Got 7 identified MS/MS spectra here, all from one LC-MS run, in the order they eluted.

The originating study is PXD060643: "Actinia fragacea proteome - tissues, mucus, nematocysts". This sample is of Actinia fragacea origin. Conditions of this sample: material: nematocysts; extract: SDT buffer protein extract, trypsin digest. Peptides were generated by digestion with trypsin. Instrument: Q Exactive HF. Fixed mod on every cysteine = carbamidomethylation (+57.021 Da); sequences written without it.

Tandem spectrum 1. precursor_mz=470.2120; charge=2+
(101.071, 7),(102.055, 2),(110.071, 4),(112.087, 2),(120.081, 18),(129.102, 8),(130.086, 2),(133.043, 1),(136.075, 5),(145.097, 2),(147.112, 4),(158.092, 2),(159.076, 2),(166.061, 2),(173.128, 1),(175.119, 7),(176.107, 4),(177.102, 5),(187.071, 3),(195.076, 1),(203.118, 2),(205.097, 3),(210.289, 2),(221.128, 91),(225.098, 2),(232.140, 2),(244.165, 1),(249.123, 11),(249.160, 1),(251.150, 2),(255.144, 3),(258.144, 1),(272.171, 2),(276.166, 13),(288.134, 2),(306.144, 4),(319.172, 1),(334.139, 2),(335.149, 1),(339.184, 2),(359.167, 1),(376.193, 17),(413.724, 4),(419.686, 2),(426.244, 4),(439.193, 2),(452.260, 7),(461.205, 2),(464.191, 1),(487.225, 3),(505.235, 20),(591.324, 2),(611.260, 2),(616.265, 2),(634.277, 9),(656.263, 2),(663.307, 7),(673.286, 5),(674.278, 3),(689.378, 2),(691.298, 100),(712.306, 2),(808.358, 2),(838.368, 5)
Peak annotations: 175.119 is y1+ +R, 232.140 is y2+ +G, 319.172 is y3+ +S, 376.193 is y4+ +G, 505.235 is y5+ +E, 634.277 is y6+ +E, 691.298 is y7+ +G, 838.368 is y8+ +F, 419.686 is y8++, 249.123 is b2+ +TF, 306.144 is b3+ +G, 158.092 is y1-NH3+, 359.167 is y4-NH3+, 487.225 is y5-H2O+, 616.265 is y6-H2O+, 673.286 is y7-H2O+, 674.278 is y7-NH3+, 288.134 is b3-H2O+, 221.128 is a2+, 461.205 is p-H2O++, 159.076 is internal GE-CO, 177.102 is internal FG-CO, 187.071 is internal GE, 205.097 is internal FG, 334.139 is internal FGE, 102.055 is immonium E, 112.087 is immonium R-NH3, 120.081 is immonium F
Best hit: TFGEEGSGR (0.99)
PTMs: none
Backbone bonds with an ion: 8 of 8
Neutral mass: 938.409 Da
Order not fixed by the main ion series: none

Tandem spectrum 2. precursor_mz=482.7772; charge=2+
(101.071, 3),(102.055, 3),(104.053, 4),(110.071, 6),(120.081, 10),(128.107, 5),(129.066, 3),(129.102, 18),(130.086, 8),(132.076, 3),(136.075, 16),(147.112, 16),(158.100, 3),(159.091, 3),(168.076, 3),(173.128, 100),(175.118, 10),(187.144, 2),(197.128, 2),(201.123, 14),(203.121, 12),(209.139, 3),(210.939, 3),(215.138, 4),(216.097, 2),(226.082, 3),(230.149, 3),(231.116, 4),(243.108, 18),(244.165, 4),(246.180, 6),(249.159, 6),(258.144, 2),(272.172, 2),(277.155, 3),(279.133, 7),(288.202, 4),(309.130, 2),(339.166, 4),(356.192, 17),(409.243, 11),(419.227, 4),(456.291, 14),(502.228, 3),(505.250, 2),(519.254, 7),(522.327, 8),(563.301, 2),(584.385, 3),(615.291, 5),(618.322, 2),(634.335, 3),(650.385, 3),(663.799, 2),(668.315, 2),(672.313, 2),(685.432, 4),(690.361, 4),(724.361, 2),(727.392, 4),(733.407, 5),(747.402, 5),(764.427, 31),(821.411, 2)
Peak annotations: 147.112 is y1+ +K, 246.180 is y2+ +V, 409.243 is y3+ +Y, 522.327 is y4+ +L, 650.385 is y5+ +Q, 764.427 is y6+ +N, 201.123 is b2+ +SI, 129.102 is y1-H2O+, 130.086 is y1-NH3+, 747.402 is y6-NH3+, 173.128 is a2+, 243.108 is internal NQ, 249.159 is internal LY-CO, 277.155 is internal LY, 356.192 is internal INQ, 519.254 is internal NQLY, 101.071 is immonium Q, 136.075 is immonium Y
Best hit: SINQLYVK (0.99)
PTMs: none
Backbone bonds with an ion: 6 of 7
Neutral mass: 963.540 Da
Order not fixed by the main ion series: S1-I2

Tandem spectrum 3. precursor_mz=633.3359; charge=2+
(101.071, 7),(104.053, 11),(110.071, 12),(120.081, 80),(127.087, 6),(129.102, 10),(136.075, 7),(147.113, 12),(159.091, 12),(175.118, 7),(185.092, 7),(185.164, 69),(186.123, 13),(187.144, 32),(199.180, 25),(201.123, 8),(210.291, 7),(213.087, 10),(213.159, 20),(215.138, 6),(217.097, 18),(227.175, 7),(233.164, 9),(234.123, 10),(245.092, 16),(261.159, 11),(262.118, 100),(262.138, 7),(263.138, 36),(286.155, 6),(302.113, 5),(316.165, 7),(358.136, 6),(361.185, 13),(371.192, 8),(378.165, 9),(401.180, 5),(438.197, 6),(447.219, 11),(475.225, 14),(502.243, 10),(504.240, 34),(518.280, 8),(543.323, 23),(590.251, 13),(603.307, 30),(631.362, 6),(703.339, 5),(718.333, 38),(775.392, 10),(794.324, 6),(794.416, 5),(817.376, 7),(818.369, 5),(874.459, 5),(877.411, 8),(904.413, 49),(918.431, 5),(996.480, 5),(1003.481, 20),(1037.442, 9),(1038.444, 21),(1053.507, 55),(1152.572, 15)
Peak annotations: 147.113 is y1+ +K, 518.280 is y4+ +EEI, 631.362 is y5+ +L, 996.480 is y8+ +SDY, 1053.507 is y9+ +G, 1152.572 is y10+ +V, 213.159 is b2+ +IV, 129.102 is y1-H2O+, 185.164 is a2+, 136.075 is immonium Y
Best hit: IVGSDYLEEIK (0.99)
PTMs: none
Backbone bonds with an ion: 6 of 10
Neutral mass: 1264.657 Da
Order not fixed by the main ion series: S4-Y6, E8-I10
Probably co-isolated: FNVWDVGGQDK/2 at m/z 632.80, with 262.118 is b2+, 262.138 is y2+, 361.185 is b3+, 447.219 is y4+, 504.240 is y5+, 603.307 is y6+, 718.333 is y7+, 904.413 is y8+, 1003.481 is y9+

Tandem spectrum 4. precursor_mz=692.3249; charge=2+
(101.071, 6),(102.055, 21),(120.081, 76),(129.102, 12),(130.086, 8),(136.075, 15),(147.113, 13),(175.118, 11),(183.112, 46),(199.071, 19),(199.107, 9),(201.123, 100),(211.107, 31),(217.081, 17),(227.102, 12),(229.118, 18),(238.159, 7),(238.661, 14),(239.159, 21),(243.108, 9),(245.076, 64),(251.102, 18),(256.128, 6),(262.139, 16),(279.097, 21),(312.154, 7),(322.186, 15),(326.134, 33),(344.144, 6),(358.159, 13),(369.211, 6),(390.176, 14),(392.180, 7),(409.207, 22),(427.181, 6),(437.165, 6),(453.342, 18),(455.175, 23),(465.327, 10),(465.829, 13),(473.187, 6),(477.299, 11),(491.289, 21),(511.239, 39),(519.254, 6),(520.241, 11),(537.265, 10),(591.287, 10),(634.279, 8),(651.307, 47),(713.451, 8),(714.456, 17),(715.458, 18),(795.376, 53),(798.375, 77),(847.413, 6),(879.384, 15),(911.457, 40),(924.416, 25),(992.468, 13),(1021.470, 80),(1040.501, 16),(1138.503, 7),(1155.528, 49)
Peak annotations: 175.118 is y1+ +R, 322.186 is y2+ +F, 879.384 is y7+, 992.468 is y8+ +L, 279.097 is b2+ +DY, 392.180 is b3+ +L, 251.102 is a2+, 102.055 is immonium E, 120.081 is immonium F, 136.075 is immonium Y
Best hit: DYLLSEEPDFR (0.90)
PTMs: none
Backbone bonds with an ion: 5 of 10
Neutral mass: 1382.635 Da
Order not fixed by the main ion series: D1-Y2, S5-D9
Probably co-isolated: ESFPEGFTWER/2 at m/z 692.81, with 217.081 is b2+, 591.287 is y4+, 795.376 is y6+, 924.416 is y7+, 1021.470 is y8+

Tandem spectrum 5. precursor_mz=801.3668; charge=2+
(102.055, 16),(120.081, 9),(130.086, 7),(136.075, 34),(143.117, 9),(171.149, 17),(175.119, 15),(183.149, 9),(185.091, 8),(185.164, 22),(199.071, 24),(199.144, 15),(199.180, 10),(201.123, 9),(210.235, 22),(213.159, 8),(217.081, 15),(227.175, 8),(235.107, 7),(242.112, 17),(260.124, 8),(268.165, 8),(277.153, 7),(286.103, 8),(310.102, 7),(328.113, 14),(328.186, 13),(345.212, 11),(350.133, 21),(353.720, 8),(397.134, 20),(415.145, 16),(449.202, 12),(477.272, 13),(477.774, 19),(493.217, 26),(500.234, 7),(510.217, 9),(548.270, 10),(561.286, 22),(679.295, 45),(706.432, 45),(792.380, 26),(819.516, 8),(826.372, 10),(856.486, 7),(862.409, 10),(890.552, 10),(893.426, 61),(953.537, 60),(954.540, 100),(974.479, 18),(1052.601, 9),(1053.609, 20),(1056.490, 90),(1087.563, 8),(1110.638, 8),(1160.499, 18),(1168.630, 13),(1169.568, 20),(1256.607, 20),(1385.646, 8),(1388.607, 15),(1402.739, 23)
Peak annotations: 175.119 is y1+ +R, 493.217 is y4+ +CTG, 679.295 is y5+ +W, 792.380 is y6+ +L, 893.426 is y7+ +T, 1056.490 is y8+ +Y, 1169.568 is y9+ +L, 1256.607 is y10+ +S, 1385.646 is y11+ +E, 217.081 is b2+ +ES, 199.071 is b2-H2O+, 328.113 is b3-H2O+, 415.145 is b4-H2O+, 102.055 is a1+, 136.075 is immonium Y
Best hit: ESESLYTLWCTGR (0.99)
PTMs: only the fixed ones
Backbone bonds with an ion: 9 of 12
Neutral mass: 1600.719 Da
Order not fixed by the main ion series: E1-S2, C10-G12
Probably co-isolated: TTGIVM(+15.99)DSGDGVTHTVPIYEGYALPHAILR/4 at m/z 800.66, with 260.124 is b3+, 706.432 is y6+, 819.516 is y7+, 890.552 is y8+, 1110.638 is y10+, 1402.739 is y12+

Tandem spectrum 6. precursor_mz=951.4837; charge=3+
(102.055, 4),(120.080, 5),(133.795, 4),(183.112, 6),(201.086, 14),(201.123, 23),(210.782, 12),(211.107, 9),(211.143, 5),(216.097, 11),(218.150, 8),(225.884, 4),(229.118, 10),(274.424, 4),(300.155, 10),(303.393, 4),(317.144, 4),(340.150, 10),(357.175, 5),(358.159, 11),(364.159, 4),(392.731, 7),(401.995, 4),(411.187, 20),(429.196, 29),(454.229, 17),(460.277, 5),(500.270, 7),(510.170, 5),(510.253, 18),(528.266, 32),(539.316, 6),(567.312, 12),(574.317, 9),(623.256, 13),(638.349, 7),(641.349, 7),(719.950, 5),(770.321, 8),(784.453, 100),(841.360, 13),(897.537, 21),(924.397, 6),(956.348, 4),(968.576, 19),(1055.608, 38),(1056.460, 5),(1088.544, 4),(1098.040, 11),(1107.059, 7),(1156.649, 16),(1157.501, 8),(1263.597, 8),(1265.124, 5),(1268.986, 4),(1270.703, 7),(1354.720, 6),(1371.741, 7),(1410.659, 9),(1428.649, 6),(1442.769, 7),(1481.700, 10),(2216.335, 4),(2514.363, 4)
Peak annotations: 218.150 is y2+ +AK, 460.277 is y4+ +EI, 574.317 is y5+ +N, 784.453 is y7+ +PI, 392.731 is y7++, 897.537 is y8+ +L, 968.576 is y9+ +A, 1055.608 is y10+ +S, 1156.649 is y11+ +T, 1270.703 is y12+ +N, 1371.741 is y13+ +T, 1442.769 is y14+ +A, 229.118 is b2+ +EV, 358.159 is b3+ +E, 429.196 is b4+ +A, 528.266 is b5+ +V, 641.349 is b6+ +I, 1263.597 is b11+, 1410.659 is b12+ +F, 1481.700 is b13+ +A, 1354.720 is y13-NH3+, 1098.040 is y20-NH3++, 211.107 is b2-H2O+, 340.150 is b3-H2O+, 411.187 is b4-H2O+, 510.253 is b5-H2O+, 102.055 is a1+, 201.123 is a2+, 500.270 is a5+, 201.086 is internal EA, 211.143 is internal IP, 216.097 is internal TN, 300.155 is internal VEA, 317.144 is internal TNT, 357.175 is internal INE, 454.229 is internal PINE, 567.312 is internal PINEI, 623.256 is internal PDHCI, 638.349 is internal PINEIA, 770.321 is internal PDHCIF, 120.080 is immonium F
Best hit: EVEAVIPDHCIFATNTSALPINEIAK (0.90)
PTMs: only the fixed ones
Backbone bonds with an ion: 17 of 25
Neutral mass: 2851.429 Da
Order not fixed by the main ion series: E1-V2, P7-I11, P20-I21, E23-I24, A25-K26

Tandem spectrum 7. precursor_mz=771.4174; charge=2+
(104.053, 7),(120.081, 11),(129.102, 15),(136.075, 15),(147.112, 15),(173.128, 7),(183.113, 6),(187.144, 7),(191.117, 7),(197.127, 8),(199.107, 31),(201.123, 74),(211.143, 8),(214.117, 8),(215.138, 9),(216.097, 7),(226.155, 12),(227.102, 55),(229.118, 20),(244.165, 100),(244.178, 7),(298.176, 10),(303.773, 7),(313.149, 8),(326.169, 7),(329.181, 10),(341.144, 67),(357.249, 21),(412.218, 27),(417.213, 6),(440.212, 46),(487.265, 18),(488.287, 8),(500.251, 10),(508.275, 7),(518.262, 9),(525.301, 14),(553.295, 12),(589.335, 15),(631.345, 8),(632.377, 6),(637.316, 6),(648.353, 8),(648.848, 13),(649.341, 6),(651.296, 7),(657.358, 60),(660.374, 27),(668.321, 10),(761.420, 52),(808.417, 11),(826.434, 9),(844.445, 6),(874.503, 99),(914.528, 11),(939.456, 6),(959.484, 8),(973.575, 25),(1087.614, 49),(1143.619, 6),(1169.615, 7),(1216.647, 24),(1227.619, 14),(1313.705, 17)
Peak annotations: 147.112 is y1+ +K, 244.165 is y2+ +P, 357.249 is y3+ +L, 488.287 is y4+ +M, 589.335 is y5+ +T, 660.374 is y6+ +A, 761.420 is y7+ +T, 874.503 is y8+ +L, 973.575 is y9+ +V, 1087.614 is y10+ +N, 1216.647 is y11+ +E, 1313.705 is y12+ +P, 657.358 is y12++, 229.118 is b2+ +DL, 326.169 is b3+ +P, 668.321 is b6+ +ENV, 129.102 is y1-H2O+, 226.155 is y2-H2O+, 648.353 is y12-H2O++, 648.848 is y12-NH3++, 651.296 is b6-NH3+, 201.123 is a2+, 298.176 is a3+, 187.144 is internal LT-CO, 197.127 is internal LT-H2O, 199.107 is internal PE-CO, 211.143 is internal LP, 214.117 is internal NV, 215.138 is internal LT, 227.102 is internal PE, 341.144 is internal PEN, 417.213 is internal ATML, 440.212 is internal PENV, 553.295 is internal PENVL, 104.053 is immonium M
Best hit: DLPENVLTATMLPK (0.99)
PTMs: none
Backbone bonds with an ion: 12 of 13
Neutral mass: 1540.820 Da
Order not fixed by the main ion series: D1-L2